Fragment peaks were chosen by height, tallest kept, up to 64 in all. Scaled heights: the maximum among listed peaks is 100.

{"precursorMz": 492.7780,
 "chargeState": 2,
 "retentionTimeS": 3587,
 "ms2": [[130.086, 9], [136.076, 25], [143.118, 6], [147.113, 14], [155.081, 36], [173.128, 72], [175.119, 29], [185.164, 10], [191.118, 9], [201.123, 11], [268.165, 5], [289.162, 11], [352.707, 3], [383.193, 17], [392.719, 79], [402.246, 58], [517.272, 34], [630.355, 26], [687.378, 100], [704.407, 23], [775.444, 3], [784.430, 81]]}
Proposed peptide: SIPGLDIGGR (confidence 99%)
PTMs: none
Calculated mass: 983.5400 Da
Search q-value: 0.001
Measured neutral mass: 983.541 Da
What each peak is: int PG at 155.08 | a2 at 173.13 | y1 at 175.12 | b2 at 201.12 | int IPG at 268.17 | y3 at 289.16 | int PGLD at 383.19 | y8++ at 392.72 | y4 at 402.25 | y5 at 517.27 | y6 at 630.36 | y7 at 687.38 | y8 at 784.43

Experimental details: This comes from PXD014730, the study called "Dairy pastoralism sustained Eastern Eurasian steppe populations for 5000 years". Sample details: organism: Homo sapiens (ancient); material: dental calculus; extract: demineralized, SP3 protein extraction. The sample was digested using trypsin. Tandem mass spectra were obtained on Q Exactive.